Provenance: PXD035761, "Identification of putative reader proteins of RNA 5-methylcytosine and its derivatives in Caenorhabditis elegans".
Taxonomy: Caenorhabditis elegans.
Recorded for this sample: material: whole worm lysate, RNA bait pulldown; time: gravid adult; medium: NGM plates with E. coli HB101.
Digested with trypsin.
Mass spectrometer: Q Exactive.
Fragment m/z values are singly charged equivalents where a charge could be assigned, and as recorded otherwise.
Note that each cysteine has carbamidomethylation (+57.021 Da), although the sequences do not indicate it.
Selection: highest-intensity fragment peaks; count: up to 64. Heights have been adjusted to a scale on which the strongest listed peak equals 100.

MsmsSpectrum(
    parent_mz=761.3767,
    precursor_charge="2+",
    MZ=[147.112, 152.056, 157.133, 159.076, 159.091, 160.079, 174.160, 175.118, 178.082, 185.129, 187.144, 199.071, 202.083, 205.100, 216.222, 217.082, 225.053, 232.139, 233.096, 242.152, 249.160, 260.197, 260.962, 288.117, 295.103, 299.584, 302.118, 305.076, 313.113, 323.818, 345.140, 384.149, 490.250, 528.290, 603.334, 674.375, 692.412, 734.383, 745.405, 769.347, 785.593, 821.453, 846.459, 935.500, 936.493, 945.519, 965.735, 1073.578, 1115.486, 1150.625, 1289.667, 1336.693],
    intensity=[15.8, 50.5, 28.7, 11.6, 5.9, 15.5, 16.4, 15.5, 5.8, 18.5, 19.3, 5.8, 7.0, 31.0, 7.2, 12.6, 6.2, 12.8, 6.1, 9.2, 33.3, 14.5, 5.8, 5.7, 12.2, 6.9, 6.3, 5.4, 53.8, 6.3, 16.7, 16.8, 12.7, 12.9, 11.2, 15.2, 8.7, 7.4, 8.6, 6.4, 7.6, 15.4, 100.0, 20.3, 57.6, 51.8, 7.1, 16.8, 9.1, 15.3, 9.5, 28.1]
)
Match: MTSEQVTAAIDDLK
Match probability: 99%
Competing matches: none in contention
Formula: C63H108N16O25S | Calculated monoisotopic mass: 1520.7392 Da | Explained intensity: 36% | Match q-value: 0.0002 | Protein's organism: Caenorhabditis elegans
Peak assignments: 147.112 is y1+, 205.100 is a2+, 233.096 is b2+, 260.197 is y2+, 302.118 is b3-H2O+, 345.140 is internal SEQ, 490.250 is y4+, 528.290 is y10-H2O++, 603.334 is y5+, 674.375 is y6+, 745.405 is y7+, 846.459 is y8+, 945.519 is y9+, 1073.578 is y10+, 1289.667 is y12+